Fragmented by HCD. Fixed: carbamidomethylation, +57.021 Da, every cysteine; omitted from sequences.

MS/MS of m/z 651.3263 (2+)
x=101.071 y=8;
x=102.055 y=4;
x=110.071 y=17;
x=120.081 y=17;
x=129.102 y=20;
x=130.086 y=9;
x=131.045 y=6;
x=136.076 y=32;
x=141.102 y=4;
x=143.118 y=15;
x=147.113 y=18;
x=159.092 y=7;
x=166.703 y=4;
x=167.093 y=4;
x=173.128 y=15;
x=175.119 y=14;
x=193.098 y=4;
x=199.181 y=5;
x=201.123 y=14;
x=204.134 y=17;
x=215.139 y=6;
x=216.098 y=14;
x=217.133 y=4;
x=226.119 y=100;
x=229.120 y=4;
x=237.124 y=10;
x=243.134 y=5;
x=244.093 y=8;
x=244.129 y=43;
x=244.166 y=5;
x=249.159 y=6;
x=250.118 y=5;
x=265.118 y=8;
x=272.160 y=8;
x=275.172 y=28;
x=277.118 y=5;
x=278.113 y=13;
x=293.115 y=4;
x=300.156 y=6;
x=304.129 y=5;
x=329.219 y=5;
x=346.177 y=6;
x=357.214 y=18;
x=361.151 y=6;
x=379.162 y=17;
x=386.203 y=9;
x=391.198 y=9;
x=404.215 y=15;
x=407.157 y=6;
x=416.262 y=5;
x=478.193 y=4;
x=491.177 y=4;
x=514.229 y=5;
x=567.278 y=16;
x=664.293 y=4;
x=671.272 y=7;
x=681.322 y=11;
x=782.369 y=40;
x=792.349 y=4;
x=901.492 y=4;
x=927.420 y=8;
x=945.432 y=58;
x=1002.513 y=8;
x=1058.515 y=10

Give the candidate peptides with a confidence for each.
(carb)-SLIYTNYEAGK
Confidence: 99%
Not ruled out: nothing close

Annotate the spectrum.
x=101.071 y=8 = unknown;
x=102.055 y=4 = imm E;
x=110.071 y=17 = unknown;
x=120.081 y=17 = unknown;
x=129.102 y=20 = y1-H2O;
x=130.086 y=9 = y1-NH3;
x=131.045 y=6 = b1;
x=136.076 y=32 = imm Y;
x=141.102 y=4 = unknown;
x=143.118 y=15 = unknown;
x=147.113 y=18 = y1;
x=159.092 y=7 = unknown;
x=166.703 y=4 = unknown;
x=167.093 y=4 = unknown;
x=173.128 y=15 = unknown;
x=175.119 y=14 = unknown;
x=193.098 y=4 = unknown;
x=199.181 y=5 = unknown;
x=201.123 y=14 = unknown;
x=204.134 y=17 = y2;
x=215.139 y=6 = unknown;
x=216.098 y=14 = int TN;
x=217.133 y=4 = unknown;
x=226.119 y=100 = b2-H2O;
x=229.120 y=4 = unknown;
x=237.124 y=10 = int YT-CO;
x=243.134 y=5 = unknown;
x=244.093 y=8 = unknown;
x=244.129 y=43 = b2;
x=244.166 y=5 = unknown;
x=249.159 y=6 = unknown;
x=250.118 y=5 = int NY-CO;
x=265.118 y=8 = int YT;
x=272.160 y=8 = unknown;
x=275.172 y=28 = y3;
x=277.118 y=5 = unknown;
x=278.113 y=13 = int NY;
x=293.115 y=4 = int YE;
x=300.156 y=6 = unknown;
x=304.129 y=5 = unknown;
x=329.219 y=5 = a3;
x=346.177 y=6 = unknown;
x=357.214 y=18 = b3;
x=361.151 y=6 = int YTN-H2O;
x=379.162 y=17 = int YTN;
x=386.203 y=9 = y4-H2O;
x=391.198 y=9 = unknown;
x=404.215 y=15 = y4;
x=407.157 y=6 = int NYE;
x=416.262 y=5 = unknown;
x=478.193 y=4 = int NYEA;
x=491.177 y=4 = unknown;
x=514.229 y=5 = unknown;
x=567.278 y=16 = y5;
x=664.293 y=4 = y6-NH3;
x=671.272 y=7 = unknown;
x=681.322 y=11 = y6;
x=782.369 y=40 = y7;
x=792.349 y=4 = unknown;
x=901.492 y=4 = unknown;
x=927.420 y=8 = y8-H2O;
x=945.432 y=58 = y8;
x=1002.513 y=8 = unknown;
x=1058.515 y=10 = y9

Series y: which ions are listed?
y1, y2, y3, y4, y5, y6, y7, y8 and y9.

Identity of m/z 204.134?
That's y2 at m/z 204.134, in other words the last 2 residues (GK), charge 1+.